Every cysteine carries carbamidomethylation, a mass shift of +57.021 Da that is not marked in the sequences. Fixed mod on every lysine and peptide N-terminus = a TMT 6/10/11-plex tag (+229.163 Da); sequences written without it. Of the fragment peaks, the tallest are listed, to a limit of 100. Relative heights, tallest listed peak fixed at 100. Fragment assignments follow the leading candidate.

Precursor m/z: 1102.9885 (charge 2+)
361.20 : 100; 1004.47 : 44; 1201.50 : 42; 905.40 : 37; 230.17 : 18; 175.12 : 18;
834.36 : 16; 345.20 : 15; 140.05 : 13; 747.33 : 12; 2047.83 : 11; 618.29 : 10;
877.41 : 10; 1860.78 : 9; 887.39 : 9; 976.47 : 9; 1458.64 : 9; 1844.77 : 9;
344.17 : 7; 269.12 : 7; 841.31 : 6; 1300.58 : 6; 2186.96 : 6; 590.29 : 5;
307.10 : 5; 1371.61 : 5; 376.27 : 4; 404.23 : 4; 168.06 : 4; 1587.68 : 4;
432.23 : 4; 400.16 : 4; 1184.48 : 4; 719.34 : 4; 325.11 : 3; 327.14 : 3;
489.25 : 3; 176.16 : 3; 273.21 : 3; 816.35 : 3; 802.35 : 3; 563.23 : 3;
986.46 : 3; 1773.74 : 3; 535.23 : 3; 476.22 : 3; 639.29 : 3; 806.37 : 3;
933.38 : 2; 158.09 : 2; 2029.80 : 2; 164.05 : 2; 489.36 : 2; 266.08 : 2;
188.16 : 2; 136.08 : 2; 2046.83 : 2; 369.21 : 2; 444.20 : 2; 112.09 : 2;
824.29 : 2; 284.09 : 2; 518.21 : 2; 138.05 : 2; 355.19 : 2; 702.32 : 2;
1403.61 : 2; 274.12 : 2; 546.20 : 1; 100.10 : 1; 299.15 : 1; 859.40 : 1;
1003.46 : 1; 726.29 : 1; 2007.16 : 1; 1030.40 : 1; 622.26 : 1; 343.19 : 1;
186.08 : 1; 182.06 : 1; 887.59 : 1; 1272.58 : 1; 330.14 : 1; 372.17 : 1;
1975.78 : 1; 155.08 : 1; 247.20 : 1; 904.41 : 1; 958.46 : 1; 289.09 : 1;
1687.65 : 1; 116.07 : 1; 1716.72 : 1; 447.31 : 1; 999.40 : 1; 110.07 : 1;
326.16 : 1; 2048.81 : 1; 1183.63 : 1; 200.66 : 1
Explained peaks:
112.09 → R-NH3 immonium
136.08 → Y immonium
155.08 → int. PG
158.09 → y1-NH3
175.12 → y1
230.17 → intact tag
269.12 → int. PGN
343.19 → y2-H2O
344.17 → y2-NH3
345.20 → b1
355.19 → int. SAVP
361.20 → y2
400.16 → int. PGNM
404.23 → a2
432.23 → b2
476.22 → y3
489.25 → b3
563.23 → int. PGNMY
590.29 → a4
618.29 → b4
622.26 → y4-NH3
639.29 → y4
719.34 → a5
726.29 → int. PGNMYY
747.33 → b5
802.35 → y5
806.37 → a6
816.35 → b6-H2O
834.36 → b6
877.41 → a7
905.40 → b7
933.38 → y6
976.47 → a8
986.46 → b8-H2O
1004.47 → b8
1030.40 → y7-NH3
1184.48 → y9-NH3
1201.50 → y9
1272.58 → b11
1300.58 → y10
1371.61 → y11
1403.61 → b12
1458.64 → y12
1587.68 → y13
1716.72 → y14
1773.74 → y15
1844.77 → b15
1860.78 → y16
Suggested sequence: DSGEESAVPGNMYYDWR
Probability correct: 0.99
Mods: only the fixed ones | Molecular formula: C93[13C]4H138N23[15N]O33S | Theoretical neutral mass: 2203.9683 Da | Precursor error: -2.7 ppm | Backbone bonds with an ion: 14 of 16 | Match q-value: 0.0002 | Source protein: Uncharacterized protein (NEMVEDRAFT_v1g213955, A7SL33) | Organism: Nematostella vectensis | Stretches of unproven order: P9-N11

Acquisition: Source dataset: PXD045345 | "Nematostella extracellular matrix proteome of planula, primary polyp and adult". Organism of origin: Nematostella vectensis. Recorded for this sample: material: decellularized mesoglea (extracellular matrix). The protease used was trypsin. Measurements were performed with Q Exactive as the instrument.